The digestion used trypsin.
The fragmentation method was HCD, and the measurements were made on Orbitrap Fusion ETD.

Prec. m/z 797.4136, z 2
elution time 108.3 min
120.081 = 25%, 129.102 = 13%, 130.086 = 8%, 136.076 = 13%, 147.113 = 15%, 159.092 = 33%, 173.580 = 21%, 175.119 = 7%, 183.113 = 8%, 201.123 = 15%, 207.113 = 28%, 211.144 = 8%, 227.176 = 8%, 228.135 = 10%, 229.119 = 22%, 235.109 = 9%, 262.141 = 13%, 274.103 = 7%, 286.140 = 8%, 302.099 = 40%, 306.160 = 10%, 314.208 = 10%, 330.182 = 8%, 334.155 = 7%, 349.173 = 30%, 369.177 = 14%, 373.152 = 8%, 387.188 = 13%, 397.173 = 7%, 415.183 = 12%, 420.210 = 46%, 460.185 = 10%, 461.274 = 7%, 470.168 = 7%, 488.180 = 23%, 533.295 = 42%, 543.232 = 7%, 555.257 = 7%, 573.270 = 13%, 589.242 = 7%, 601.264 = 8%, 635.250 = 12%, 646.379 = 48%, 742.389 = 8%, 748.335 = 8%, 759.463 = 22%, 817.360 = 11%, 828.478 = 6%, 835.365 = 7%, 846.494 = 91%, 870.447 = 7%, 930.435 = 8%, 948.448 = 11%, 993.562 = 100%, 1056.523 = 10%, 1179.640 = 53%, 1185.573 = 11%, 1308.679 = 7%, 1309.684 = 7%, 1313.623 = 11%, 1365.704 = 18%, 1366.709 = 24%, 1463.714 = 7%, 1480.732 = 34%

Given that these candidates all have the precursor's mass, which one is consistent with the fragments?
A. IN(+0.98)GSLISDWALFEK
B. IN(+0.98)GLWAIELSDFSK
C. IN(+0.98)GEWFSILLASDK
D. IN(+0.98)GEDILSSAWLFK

The answer is C, IN(+0.98)GEWFSILLASDK. Matches (b and y ions) = 6 for A, 6 for B, 20 for C and 9 for D.

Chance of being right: 99%
Peaks accounted for:
- F immonium, 120.081
- y1-18, 129.102
- y1-17, 130.086
- y1, 147.113
- W immonium, 159.092
- a2, 201.123
- int(FS-28), 207.113
- int(IL), 227.176
- b2, 229.119
- int(FS), 235.109
- y2, 262.141
- int(ASD), 274.103
- b3, 286.140
- int(N(+0.98)GE), 302.099
- int(WF-28), 306.160
- int(SIL), 314.208
- int(WF), 334.155
- y3, 349.173
- int(GEW), 373.152
- a4, 387.188
- b4-18, 397.173
- b4, 415.183
- y4, 420.210
- int(FSIL), 461.274
- int(N(+0.98)GEW), 488.180
- y5, 533.295
- a5, 573.270
- b5, 601.264
- y6, 646.379
- b6, 748.335
- y7, 759.463
- b7-18, 817.360
- y8-18, 828.478
- b7, 835.365
- y8, 846.494
- b8-18, 930.435
- b8, 948.448
- y9, 993.562
- y10, 1179.640
- y11, 1308.679
- y11 13C, 1309.684
- y12, 1365.704
- y12 13C, 1366.709
- y13-17, 1463.714
- y13, 1480.732